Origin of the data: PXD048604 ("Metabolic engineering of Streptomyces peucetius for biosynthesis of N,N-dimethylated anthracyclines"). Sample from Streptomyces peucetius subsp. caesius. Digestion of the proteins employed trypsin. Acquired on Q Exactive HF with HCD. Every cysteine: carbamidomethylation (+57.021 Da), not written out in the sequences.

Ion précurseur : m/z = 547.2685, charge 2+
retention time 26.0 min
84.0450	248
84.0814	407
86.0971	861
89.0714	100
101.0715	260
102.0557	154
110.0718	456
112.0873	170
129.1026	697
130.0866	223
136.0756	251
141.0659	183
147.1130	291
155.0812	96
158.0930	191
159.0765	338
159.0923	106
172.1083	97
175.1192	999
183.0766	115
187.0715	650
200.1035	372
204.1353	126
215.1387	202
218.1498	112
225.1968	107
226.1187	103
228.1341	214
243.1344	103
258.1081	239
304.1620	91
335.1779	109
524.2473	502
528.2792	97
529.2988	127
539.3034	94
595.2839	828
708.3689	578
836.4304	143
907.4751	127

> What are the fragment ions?
175.12 = y1, 86.10 = immonium L/I, 595.28 = y5, 187.07 = b2, 708.37 = y6, 524.25 = y4, 200.10 = int AQ, 159.08 = a2, 101.07 = immonium Q, 136.08 = immonium Y, 84.05 = immonium E-H2O, 258.11 = b3, 158.09 = y1-NH3, 112.09 = immonium R-NH3, 102.06 = immonium E, 836.43 = y7, 172.11 = int AQ-CO, 304.16 = y2

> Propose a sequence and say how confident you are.
GEAQLAGYER
How sure: very strong

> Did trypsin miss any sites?
No missed sites.

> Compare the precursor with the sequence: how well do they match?
The calculated m/z comes out at 547.2673, for an error of +2.2 ppm.